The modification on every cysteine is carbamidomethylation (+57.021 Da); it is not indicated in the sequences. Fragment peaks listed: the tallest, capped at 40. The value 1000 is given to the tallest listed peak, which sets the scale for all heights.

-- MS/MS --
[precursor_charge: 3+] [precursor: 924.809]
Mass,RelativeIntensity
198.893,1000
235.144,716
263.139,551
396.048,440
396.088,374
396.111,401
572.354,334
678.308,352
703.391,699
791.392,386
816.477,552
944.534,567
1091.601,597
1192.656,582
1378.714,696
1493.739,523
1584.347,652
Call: YVMFHLVNFKDGETFQLMNLLGR
Match confidence: high, 99%
Runners-up: none found
PTMs: none | Formula: C128H194N32O33S2 | Theoretical neutral mass: 2771.3927 Da | Intensity explained: 70% | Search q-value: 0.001 | Organism: Rattus norvegicus | Precursor neutral mass: 2771.405 Da | Order not shown by the fragments: Y1-V2, M3-H5, V7-K10, G12-E13, N19-R23
Fragment annotation: 235.144: a(2), 263.139: b(2), 572.354: y(5), 678.308: b(5), 703.391: y(6), 791.392: b(6), 816.477: y(7), 944.534: y(8), 1091.601: y(9), 1192.656: y(10), 1378.714: y(12), 1493.739: y(13)

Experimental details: Material from Rattus norvegicus was analysed. Experimental condition: method: nanoLC-MS/MS, data-dependent acquisition, label-free. Proteins were proteolysed with trypsin.